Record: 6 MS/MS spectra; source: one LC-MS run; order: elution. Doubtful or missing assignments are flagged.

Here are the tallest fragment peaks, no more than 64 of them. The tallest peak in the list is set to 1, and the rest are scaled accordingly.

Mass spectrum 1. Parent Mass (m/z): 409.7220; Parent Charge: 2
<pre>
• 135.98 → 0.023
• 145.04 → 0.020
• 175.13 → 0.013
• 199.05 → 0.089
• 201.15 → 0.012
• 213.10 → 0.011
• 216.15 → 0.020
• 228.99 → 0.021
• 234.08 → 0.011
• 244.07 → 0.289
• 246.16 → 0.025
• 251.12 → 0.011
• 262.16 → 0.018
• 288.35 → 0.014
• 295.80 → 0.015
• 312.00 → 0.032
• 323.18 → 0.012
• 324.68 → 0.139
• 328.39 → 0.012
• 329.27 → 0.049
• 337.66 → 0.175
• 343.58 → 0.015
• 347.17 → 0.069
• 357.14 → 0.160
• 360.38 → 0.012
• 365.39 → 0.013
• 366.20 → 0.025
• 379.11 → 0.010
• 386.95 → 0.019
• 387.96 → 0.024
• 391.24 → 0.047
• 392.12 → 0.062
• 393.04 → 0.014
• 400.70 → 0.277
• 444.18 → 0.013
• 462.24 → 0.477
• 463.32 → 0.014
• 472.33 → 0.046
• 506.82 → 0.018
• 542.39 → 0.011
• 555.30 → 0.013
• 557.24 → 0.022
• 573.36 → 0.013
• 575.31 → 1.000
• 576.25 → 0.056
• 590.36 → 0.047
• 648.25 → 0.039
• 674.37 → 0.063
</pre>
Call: SGVLDTAR [99%]
Ion assignments:
| m/z | ion |
|---|---|
| 244.07 | b3 |
| 246.16 | y2 |
| 337.66 | y6²⁺ |
| 347.17 | y3 |
| 357.14 | b4 |
| 366.20 | y7²⁺ |
| 400.70 | precursor-H2O²⁺ |
| 462.24 | y4 |
| 463.32 | y4+i |
| 472.33 | b5 |
| 557.24 | y5-H2O |
| 575.31 | y5 |
| 576.25 | y5+i |
| 674.37 | y6 |

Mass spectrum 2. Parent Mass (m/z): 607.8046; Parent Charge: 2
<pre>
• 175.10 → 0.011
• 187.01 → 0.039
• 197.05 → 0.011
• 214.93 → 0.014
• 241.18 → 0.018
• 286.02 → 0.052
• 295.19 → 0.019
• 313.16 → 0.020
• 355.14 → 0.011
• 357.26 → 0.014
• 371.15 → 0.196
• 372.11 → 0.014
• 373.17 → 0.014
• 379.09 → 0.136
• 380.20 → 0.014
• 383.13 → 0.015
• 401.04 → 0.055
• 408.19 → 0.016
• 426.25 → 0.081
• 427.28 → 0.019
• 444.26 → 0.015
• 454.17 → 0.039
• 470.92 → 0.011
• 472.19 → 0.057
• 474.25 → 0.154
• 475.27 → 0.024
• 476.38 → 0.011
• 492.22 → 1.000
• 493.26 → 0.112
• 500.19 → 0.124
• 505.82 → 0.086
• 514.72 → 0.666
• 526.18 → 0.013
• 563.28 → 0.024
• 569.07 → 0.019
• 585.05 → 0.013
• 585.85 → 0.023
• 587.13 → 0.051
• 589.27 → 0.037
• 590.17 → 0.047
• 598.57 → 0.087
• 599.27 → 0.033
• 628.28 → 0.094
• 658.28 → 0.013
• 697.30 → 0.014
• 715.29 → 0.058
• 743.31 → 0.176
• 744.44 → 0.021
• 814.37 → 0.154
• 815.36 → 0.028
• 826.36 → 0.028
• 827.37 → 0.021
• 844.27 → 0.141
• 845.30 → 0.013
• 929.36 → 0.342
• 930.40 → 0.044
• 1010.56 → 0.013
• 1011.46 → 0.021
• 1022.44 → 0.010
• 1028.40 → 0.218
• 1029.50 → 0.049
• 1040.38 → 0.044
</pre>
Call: SVVDADQEPVR [99%]
Ion assignments:
| m/z | ion |
|---|---|
| 187.01 | b2 |
| 286.02 | b3 |
| 371.15 | y3 |
| 372.11 | y3+i |
| 401.04 | b4 |
| 454.17 | b5-H2O |
| 472.19 | b5 |
| 500.19 | y4 |
| 505.82 | y9-H2O²⁺ |
| 514.72 | y9²⁺ |
| 587.13 | b6 |
| 598.57 | precursor-H2O²⁺ |
| 628.28 | y5 |
| 715.29 | b7 |
| 743.31 | y6 |
| 744.44 | y6+i |
| 814.37 | y7 |
| 815.36 | y7+i |
| 826.36 | b8-H2O |
| 844.27 | b8 |
| 845.30 | b8+i |
| 929.36 | y8 |
| 930.40 | y8+i |
| 1011.46 | y9-NH3 |
| 1028.40 | y9 |
| 1029.50 | y9+i |
| 1040.38 | b10 |

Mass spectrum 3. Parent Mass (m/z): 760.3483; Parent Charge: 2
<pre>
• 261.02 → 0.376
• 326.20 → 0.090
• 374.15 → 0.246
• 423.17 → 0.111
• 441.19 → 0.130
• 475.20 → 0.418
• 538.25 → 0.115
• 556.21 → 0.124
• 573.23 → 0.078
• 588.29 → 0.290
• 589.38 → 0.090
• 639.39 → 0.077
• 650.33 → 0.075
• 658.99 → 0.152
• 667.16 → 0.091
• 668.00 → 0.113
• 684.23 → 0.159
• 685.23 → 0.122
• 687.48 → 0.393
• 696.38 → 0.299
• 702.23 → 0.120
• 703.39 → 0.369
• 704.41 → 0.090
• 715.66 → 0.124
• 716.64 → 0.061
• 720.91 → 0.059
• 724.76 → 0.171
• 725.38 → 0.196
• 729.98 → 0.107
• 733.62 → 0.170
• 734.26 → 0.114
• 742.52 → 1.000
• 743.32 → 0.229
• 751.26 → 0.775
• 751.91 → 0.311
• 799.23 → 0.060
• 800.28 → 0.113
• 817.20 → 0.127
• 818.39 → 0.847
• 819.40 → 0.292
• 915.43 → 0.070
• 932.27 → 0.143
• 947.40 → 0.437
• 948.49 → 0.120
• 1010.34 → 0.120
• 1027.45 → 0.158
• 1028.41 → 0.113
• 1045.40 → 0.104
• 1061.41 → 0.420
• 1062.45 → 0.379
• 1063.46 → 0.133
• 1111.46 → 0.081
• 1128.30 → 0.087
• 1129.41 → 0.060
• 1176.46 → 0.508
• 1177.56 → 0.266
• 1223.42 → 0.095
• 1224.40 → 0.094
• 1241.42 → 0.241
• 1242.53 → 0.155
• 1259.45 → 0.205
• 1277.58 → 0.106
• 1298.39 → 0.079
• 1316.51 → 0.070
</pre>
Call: AGGGTNN(+0.98)EDDLTLGGK [55%]; or AGGGTN(+0.98)NEDDLTLGGK [45%]
Ion assignments, taking the likeliest candidate:
| m/z | ion |
|---|---|
| 261.02 | y3 |
| 374.15 | y4 |
| 441.19 | b6-NH3 |
| 475.20 | y5 |
| 556.21 | b7-NH3 |
| 573.23 | b7 |
| 588.29 | y6 |
| 589.38 | y6+i |
| 639.39 | y12²⁺ |
| 668.00 | y13²⁺ |
| 684.23 | b8-H2O |
| 696.38 | y14²⁺ |
| 702.23 | b8 |
| 703.39 | y7 |
| 704.41 | y7+i |
| 724.76 | y15²⁺ |
| 751.26 | precursor-H2O²⁺ |
| 799.23 | b9-H2O |
| 800.28 | b9-NH3 or y8-H2O |
| 817.20 | b9 |
| 818.39 | y8 |
| 819.40 | y8+i |
| 932.27 | b10 |
| 947.40 | y9 |
| 948.49 | y9+i |
| 1045.40 | b11 or y10-NH3 |
| 1062.45 | y10 |
| 1063.46 | y10+i |
| 1128.30 | b12-H2O |
| 1176.46 | y11 |
| 1177.56 | y11+i |
| 1241.42 | b13-H2O |
| 1242.53 | b13-H2O+i |
| 1259.45 | b13 |
| 1277.58 | y12 |
| 1298.39 | b14-H2O |

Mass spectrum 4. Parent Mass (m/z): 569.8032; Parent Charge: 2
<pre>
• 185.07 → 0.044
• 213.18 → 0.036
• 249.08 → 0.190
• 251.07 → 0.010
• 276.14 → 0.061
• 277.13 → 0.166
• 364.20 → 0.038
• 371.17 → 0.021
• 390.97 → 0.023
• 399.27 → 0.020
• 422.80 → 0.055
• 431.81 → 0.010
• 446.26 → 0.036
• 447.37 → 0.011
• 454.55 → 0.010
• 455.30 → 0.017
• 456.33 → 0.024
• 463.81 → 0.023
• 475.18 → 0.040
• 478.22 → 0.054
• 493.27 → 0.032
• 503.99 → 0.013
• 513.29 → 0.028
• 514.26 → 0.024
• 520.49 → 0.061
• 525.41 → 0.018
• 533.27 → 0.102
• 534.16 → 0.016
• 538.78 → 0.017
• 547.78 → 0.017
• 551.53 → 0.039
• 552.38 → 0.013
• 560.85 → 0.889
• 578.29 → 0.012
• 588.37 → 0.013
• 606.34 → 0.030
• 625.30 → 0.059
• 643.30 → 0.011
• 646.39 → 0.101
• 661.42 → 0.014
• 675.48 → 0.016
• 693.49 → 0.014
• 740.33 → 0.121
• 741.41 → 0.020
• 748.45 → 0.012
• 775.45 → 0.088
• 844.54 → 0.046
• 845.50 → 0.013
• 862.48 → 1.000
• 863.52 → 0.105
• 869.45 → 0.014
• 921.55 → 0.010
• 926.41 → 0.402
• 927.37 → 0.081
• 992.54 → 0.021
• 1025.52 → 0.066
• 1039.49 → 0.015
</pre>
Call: IYSEISEVAK [99%]
Ion assignments:
| m/z | ion |
|---|---|
| 249.08 | a2 |
| 277.13 | b2 |
| 364.20 | b3 |
| 422.80 | y8-H2O²⁺ |
| 446.26 | y4 |
| 447.37 | y4+i |
| 475.18 | b4-H2O |
| 493.27 | b4 |
| 513.29 | y9²⁺ |
| 533.27 | y5 |
| 534.16 | y5+i |
| 560.85 | precursor-H2O²⁺ |
| 606.34 | b5 |
| 646.39 | y6 |
| 775.45 | y7 |
| 844.54 | y8-H2O |
| 862.48 | y8 |
| 863.52 | y8+i |
| 992.54 | b9 |
| 1025.52 | y9 |

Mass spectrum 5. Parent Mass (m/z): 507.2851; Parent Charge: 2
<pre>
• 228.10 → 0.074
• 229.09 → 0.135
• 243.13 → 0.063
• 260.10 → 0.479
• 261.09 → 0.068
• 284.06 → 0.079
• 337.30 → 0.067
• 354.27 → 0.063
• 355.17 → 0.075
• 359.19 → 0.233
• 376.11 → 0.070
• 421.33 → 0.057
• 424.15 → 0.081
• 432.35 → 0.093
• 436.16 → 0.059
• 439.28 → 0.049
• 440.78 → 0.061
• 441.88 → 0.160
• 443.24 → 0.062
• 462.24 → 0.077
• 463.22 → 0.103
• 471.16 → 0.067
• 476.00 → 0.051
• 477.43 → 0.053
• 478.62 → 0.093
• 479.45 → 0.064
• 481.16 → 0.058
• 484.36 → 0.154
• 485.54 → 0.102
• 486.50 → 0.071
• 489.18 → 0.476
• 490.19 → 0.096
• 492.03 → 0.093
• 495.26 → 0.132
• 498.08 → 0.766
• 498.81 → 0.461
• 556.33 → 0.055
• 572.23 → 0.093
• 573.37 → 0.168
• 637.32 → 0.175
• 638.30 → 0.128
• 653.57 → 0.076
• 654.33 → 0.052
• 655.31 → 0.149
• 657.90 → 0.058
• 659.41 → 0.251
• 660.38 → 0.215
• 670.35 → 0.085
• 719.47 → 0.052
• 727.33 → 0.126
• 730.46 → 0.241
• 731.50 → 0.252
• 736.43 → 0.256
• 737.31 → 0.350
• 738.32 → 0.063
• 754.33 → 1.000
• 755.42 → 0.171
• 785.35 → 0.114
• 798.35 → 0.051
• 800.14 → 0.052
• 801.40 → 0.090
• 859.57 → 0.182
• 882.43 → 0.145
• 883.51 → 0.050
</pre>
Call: GPQASN(+0.98)VVKL [60%]; or GPQ(+0.98)ASNVVKL [40%]
Ion assignments, taking the likeliest candidate:
| m/z | ion |
|---|---|
| 243.13 | y2-NH3 |
| 260.10 | y2 |
| 354.27 | b4 |
| 359.19 | y3 |
| 424.15 | b5-NH3 |
| 441.88 | b9²⁺ |
| 498.08 | precursor-H2O²⁺ |
| 573.37 | y5 |
| 637.32 | b7-H2O |
| 655.31 | b7 |
| 660.38 | y6 |
| 731.50 | y7 |
| 736.43 | b8-H2O |
| 737.31 | b8-NH3 |
| 738.32 | b8-NH3+i |
| 754.33 | b8 |
| 755.42 | b8+i |
| 859.57 | y8 |
| 882.43 | b9 |
| 883.51 | b9+i |

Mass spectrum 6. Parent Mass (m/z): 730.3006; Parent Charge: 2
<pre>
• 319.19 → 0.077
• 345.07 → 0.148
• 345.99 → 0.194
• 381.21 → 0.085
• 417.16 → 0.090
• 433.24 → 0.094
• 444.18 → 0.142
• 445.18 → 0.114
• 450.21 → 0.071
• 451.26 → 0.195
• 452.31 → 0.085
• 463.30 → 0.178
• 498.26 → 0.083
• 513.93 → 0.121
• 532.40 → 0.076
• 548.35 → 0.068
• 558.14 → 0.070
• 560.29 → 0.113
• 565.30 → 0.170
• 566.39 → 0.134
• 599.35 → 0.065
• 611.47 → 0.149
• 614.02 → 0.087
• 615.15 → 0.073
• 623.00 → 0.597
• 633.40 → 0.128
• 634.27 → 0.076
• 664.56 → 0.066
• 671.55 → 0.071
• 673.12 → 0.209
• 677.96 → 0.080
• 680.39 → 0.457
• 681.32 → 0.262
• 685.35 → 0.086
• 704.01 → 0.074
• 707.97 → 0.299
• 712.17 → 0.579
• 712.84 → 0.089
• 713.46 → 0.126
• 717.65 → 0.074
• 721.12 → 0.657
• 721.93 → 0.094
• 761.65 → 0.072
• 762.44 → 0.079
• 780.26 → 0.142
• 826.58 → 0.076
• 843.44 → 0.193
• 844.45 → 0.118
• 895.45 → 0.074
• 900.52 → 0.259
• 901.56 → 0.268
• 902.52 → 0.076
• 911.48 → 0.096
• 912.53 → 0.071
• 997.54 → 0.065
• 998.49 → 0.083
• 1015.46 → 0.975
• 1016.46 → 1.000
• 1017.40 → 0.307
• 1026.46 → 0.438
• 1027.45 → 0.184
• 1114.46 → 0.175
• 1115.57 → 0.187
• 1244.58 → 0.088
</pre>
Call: N(+0.98)N(+0.98)DVDGYDNYIR [95%]
Ion assignments:
| m/z | ion |
|---|---|
| 345.99 | b3 |
| 417.16 | a4 |
| 433.24 | y3-H2O |
| 445.18 | b4 |
| 451.26 | y3 |
| 548.35 | y4-NH3 |
| 560.29 | b5 |
| 565.30 | y4 |
| 680.39 | y5 |
| 681.32 | y5+i |
| 721.12 | precursor-H2O²⁺ |
| 780.26 | b7 |
| 843.44 | y6 |
| 844.45 | y6+i |
| 895.45 | b8 |
| 900.52 | y7 |
| 997.54 | y8-H2O |
| 1015.46 | y8 |
| 1114.46 | y9 |

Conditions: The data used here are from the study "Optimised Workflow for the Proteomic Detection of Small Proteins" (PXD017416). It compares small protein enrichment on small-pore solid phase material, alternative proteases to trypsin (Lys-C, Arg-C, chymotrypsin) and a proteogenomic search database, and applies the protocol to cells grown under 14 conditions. Sample details: organism: Bacillus subtilis; strain: 168 trp+; material: cells; extract: Arg-C digest; method: LTQ Orbitrap Elite, CID. The digesting enzyme was trypsin. Peptide fragmentation: CID. Fragments were measured at unit resolution, so match them within 0.5 m/z.